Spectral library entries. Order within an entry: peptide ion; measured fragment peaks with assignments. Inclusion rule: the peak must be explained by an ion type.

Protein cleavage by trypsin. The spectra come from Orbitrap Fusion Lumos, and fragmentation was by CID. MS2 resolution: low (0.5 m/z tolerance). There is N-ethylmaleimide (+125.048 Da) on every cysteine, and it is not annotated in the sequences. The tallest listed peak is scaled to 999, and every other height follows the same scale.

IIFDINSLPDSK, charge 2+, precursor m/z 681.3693
227.19 240 b2
234.12 81 y2
446.04 999 y4
489.21 172 b4
559.02 175 y5
574.35 77 a5
602.16 262 b5
646.02 111 y6
672.26 343 prec-H2O^2
716.26 114 b6
760.17 320 y7
785.37 83 b7-H2O
803.22 92 b7
916.56 451 b8
988.29 99 y9
1135.40 796 y10
1215.42 100 b11
Match probability: 0.99

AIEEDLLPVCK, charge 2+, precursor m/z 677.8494
375.11 76 y2
558.03 59 b5
571.05 999 y4
572.02 68 y4 M+1
585.82 231 y9^2
653.18 48 b6-H2O
668.35 127 prec-H2O^2
684.16 228 y5
784.21 774 b7
785.22 79 b7 M+1
797.14 93 y6
912.34 107 y7
980.30 41 b9
1041.41 149 y8
1170.40 189 y9
Match probability: 0.99

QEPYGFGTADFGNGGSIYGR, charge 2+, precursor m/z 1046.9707
395.09 39 y3
557.94 66 b5-NH3
705.06 49 b6-NH3
709.16 111 y7
710.15 46 y7 M+1
722.09 41 b6
779.20 36 b7
823.16 44 y8
880.11 151 b8 or y9
918.25 999 y18^2
1027.26 143 y10
1028.21 37 y10 M+1
1037.53 159 prec-H2O^2
1066.11 36 b10
1142.36 108 y11
1213.35 110 y12 or b11
1366.53 162 b13-H2O
1518.64 38 y15
1575.58 61 y16
1835.79 64 y18
Match probability: 0.99